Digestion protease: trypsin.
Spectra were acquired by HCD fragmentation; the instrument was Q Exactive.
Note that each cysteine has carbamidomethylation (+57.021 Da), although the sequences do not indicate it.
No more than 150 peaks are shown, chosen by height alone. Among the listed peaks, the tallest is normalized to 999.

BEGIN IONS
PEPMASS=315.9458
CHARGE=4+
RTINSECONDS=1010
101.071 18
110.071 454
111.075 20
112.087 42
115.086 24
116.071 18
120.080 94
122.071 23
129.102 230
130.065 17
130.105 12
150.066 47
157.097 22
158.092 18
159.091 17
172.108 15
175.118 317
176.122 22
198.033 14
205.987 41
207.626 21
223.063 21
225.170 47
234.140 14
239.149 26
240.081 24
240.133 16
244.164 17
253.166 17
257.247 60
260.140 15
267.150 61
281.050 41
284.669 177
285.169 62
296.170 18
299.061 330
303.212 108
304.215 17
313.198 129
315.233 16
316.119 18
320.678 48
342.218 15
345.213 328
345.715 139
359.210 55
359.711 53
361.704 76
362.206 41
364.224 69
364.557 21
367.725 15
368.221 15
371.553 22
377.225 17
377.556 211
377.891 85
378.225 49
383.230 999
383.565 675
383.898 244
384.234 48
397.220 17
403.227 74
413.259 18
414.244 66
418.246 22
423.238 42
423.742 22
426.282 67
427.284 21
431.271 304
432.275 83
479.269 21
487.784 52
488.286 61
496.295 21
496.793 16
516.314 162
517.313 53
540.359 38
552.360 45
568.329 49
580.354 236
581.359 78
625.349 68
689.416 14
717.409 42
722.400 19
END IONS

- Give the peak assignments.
  - 383.230: y10³⁺
- 383.565: y10³⁺ M+1
- 110.071: imm. H
- 175.118: y1
- 431.271: y3
- 383.898: y10³⁺ M+2
- 129.102: GV-CO internal
- 284.669: y4²⁺
- 313.198: GVR internal
- 303.212: y2
- 432.275: y3 M+1
- 361.704: y6²⁺
- 364.224: y9³⁺
- 625.349: y5
- 426.282: b4
- 414.244: y3-NH3
- 285.169: y4²⁺ M+1
- 488.286: y8-NH3²⁺ M+1
- 487.784: y8-NH3²⁺
- 568.329: y4
- 384.234: y10³⁺ M+3
- 112.087: imm. R-NH3
- 362.206: y6²⁺ M+1
- 418.246: y7²⁺
- 157.097: GV internal
- 176.122: y1 M+1
- 364.557: y9³⁺ M+1
- 207.626: y3-NH3²⁺
- 496.295: y8²⁺
- 427.284: b4 M+1
- 111.075: imm. H M+1
- 722.400: y6
- 413.259: y3-H2O
- 101.071: imm. Q
- 158.092: y1-NH3
- 304.215: y2 M+1
- 496.793: y8²⁺ M+1
- 130.105: GV-CO internal M+1

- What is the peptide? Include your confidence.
  1. IGVRLPGHQKR (confidence 99%)

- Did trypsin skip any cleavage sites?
  2 missed: after R4 and K10.

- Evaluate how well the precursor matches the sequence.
  From the calculated m/z, 315.9466, an error of -2.7 ppm follows.

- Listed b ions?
  b4.